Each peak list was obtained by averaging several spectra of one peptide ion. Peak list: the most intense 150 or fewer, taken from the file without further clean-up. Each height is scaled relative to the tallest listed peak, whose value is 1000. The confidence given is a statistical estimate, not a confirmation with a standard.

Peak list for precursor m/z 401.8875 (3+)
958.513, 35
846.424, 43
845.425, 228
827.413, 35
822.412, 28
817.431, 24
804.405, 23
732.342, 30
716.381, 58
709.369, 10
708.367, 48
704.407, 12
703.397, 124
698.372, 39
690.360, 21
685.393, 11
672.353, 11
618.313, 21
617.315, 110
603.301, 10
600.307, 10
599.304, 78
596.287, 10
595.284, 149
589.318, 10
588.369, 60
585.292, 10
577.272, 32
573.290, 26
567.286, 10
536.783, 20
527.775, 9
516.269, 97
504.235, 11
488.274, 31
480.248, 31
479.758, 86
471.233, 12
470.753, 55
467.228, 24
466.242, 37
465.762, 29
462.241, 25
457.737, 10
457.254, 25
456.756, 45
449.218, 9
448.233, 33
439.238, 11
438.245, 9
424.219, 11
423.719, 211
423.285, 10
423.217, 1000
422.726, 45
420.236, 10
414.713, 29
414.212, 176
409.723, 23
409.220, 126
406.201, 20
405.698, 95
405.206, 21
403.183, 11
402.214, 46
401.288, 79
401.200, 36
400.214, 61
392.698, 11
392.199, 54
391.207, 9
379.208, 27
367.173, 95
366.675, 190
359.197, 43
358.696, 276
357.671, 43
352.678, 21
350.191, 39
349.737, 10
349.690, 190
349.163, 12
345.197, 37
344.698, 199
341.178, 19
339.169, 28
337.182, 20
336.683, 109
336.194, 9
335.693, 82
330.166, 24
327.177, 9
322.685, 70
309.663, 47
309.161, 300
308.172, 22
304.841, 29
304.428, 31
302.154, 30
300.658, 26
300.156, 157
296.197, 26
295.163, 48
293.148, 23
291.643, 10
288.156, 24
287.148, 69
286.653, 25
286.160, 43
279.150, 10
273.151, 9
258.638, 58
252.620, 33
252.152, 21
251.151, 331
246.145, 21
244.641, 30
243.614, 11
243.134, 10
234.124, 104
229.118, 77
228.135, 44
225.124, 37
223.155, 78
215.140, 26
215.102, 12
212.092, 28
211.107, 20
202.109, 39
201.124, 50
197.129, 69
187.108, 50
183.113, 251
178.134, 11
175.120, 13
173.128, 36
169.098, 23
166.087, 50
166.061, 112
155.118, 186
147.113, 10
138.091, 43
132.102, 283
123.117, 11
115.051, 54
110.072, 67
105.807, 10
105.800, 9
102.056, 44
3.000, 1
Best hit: LHGAHTVELNL 99%
Chemical formula: C53H86N16O16 | From protein: NAD-dependent protein deacylase (cobB, P75960) | Protein positions: 231-241 | Protein's organism: Escherichia coli
Annotated peaks: 102.06 (immonium E); 110.07 (immonium H); 132.10 (y1); 173.13 (internal TV-CO); 183.11 (internal TV-H2O); 201.12 (internal TV); 215.14 (internal EL-CO); 223.16 (a2); 225.12 (internal EL-H2O); 228.14 (y2-H2O); 229.12 (y2-NH3); 243.13 (internal EL); 246.15 (y2); 251.15 (b2); 252.15 (b2 isotope); 258.64 (b5(2+)); 300.16 (b6-H2O(2+)); 300.66 (b6-H2O(2+) isotope); 308.17 (b3); 309.16 (b6(2+)); 309.66 (b6(2+) isotope); 330.17 (internal TVE); 349.69 (b7-H2O(2+)); 350.19 (b7-H2O(2+) isotope); 358.70 (b7(2+)); 359.20 (b7(2+) isotope); 367.17 (internal GAHT); 379.21 (b4); 403.18 (internal HGAH); 409.22 (internal AHTV); 414.21 (b8-H2O(2+)); 414.71 (b8-H2O(2+) isotope); 423.22 (b8(2+)); 423.72 (b8(2+) isotope); 424.22 (b8(2+) 2nd isotope); 467.23 (internal HTVE); 470.75 (b9-H2O(2+)); 479.76 (b9(2+)); 488.27 (y4); 516.27 (b5); 527.78 (b10-H2O(2+)); 536.78 (b10(2+)); 589.32 (a6); 599.30 (b6-H2O); 600.31 (b6-H2O isotope); 617.32 (b6); 618.31 (b6 isotope); 698.37 (b7-H2O); 716.38 (b7); 817.43 (a8); 827.41 (b8-H2O); 845.43 (b8); 846.42 (b8 isotope); 958.51 (b9)

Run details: The material is from Escherichia coli. Fragmentation by HCD.